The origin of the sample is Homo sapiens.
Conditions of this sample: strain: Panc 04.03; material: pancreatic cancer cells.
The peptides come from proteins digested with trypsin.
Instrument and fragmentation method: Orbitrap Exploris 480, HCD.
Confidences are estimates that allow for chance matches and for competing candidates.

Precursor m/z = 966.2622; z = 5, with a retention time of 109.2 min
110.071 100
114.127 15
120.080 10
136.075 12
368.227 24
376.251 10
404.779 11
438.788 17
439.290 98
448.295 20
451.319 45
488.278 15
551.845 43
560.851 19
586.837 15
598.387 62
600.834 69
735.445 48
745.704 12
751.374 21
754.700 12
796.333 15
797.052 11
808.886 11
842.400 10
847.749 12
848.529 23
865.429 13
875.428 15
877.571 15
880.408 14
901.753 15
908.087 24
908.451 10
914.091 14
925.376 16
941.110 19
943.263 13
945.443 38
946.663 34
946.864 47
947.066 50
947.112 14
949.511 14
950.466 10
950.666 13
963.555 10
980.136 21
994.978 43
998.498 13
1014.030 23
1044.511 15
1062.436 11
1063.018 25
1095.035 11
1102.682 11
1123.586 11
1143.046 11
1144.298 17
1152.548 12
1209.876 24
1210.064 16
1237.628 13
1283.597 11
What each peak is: 110.071 immonium H | 120.080 immonium F | 136.075 immonium Y | 368.227 y(3)++ | 376.251 b(1) | 404.779 b(2)++ | 439.290 b(3)-H3PO4++ | 451.319 y(1) | 488.278 b(3)++ | 551.845 b(5)-H3PO4++ | 598.387 y(2) | 600.834 b(5)++ | 735.445 y(3) | 751.374 y(9)++ | 754.700 b(14)+++ | 808.886 y(10)++ | 848.529 y(4) | 865.429 y(11)++ | 877.571 b(3)-H3PO4 | 880.408 b(17)+++ | 901.753 y(19)+++ | 914.091 b(18)+++ | 945.443 y(12)++ | 946.663 p-H3PO4^5 | 946.864 p-H3PO4^5 isotope | 947.066 p-H3PO4^5 2nd isotope | 947.112 b(19)+++ | 949.511 b(12)-H3PO4++ | 963.555 y(5) | 980.136 b(20)+++ | 994.978 y(13)++ | 998.498 b(12)++ | 1014.030 b(13)-H3PO4++ | 1044.511 y(14)++ | 1063.018 b(13)++ | 1095.035 y(15)++ | 1102.682 b(5)-H3PO4 | 1123.586 y(6) | 1152.548 y(16)++ | 1209.876 y(27)+++ | 1210.064 y(17)++ | 1237.628 y(7) | 1283.597 y(18)++
Best match: (tmtpro)-AK(tmtpro)S(ph)PQPPVEEEDEHFDDTVVC(cam)LDTYNC(cam)DLHFK(tmtpro) (prob. 0.99)
PTMs: a TMTpro tag on the N-terminus, a TMTpro tag on K2, phosphorylation on S3, carbamidomethylation on C21, carbamidomethylation on C27 and a TMTpro tag on K32; Theoretical neutral mass: 4826.2703 Da; Precursor error: +0.9 ppm; Share of listed intensity explained: 79%; Bonds covered: 23 of 31; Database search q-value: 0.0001; Measured neutral mass: 4826.275 Da; Order not fixed by the main ion series: P4-Q5, P6-D12, T24-Y25